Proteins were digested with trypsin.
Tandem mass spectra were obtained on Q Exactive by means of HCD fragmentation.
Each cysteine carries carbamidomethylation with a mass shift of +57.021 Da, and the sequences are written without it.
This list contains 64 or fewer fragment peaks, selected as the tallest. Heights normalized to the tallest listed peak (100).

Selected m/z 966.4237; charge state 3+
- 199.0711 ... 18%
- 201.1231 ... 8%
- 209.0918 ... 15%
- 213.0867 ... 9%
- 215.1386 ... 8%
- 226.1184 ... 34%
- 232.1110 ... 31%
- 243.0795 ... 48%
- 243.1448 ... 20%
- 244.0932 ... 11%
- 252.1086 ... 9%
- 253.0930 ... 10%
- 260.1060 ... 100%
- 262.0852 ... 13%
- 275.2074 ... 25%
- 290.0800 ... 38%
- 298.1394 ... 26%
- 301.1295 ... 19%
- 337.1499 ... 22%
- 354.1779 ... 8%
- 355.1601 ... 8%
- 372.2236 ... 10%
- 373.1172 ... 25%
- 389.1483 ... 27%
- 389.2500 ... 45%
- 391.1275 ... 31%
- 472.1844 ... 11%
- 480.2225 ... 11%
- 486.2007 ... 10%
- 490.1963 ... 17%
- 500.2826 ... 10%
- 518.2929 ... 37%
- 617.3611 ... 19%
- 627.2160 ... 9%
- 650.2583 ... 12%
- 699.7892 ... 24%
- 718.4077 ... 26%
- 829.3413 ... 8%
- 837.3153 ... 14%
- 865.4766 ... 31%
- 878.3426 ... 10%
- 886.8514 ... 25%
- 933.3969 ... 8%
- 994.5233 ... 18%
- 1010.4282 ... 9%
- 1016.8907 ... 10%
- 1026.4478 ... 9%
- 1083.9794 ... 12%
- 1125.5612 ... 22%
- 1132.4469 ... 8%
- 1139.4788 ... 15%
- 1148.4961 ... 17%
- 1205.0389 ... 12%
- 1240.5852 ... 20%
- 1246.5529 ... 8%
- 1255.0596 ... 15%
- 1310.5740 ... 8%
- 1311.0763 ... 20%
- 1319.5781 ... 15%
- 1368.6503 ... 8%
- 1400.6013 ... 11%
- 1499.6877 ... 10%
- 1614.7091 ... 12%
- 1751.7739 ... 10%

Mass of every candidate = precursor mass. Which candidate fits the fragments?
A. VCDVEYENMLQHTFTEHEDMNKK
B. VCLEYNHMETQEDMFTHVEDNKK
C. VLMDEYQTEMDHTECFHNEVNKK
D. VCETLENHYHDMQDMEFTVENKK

It's D: VCETLENHYHDMQDMEFTVENKK.

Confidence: very strong
Interpreted peaks: 275.2074 -> y2, 389.2500 -> y3, 518.2929 -> y4, 617.3611 -> y5, 718.4077 -> y6, 865.4766 -> y7, 994.5233 -> y8, 1125.5612 -> y9, 1240.5852 -> y10, 1368.6503 -> y11, 1499.6877 -> y12, 1614.7091 -> y13, 1751.7739 -> y14, 1026.4478 -> y16++, 1255.0596 -> y20++, 1319.5781 -> y21++, 933.3969 -> y22+++, 260.1060 -> b2, 389.1483 -> b3, 490.1963 -> b4, 699.7892 -> b11++, 829.3413 -> b13++, 886.8514 -> b14++, 1016.8907 -> b16++, 372.2236 -> y3-NH3, 500.2826 -> y4-H2O, 1139.4788 -> y18-NH3++, 1246.5529 -> y20-NH3++, 1310.5740 -> y21-H2O++, 1311.0763 -> y21-NH3++, 472.1844 -> b4-H2O, 878.3426 -> b14-NH3++, 1132.4469 -> b18-NH3++, 232.1110 -> a2, 201.1231 -> int TV, 215.1386 -> int TL, 243.1448 -> int NK, 244.0932 -> int EN, 252.1086 -> int NH, 253.0930 -> int HD, 262.0852 -> int CE-CO, 290.0800 -> int CE, 301.1295 -> int HY, 373.1172 -> int CET-H2O, 391.1275 -> int CET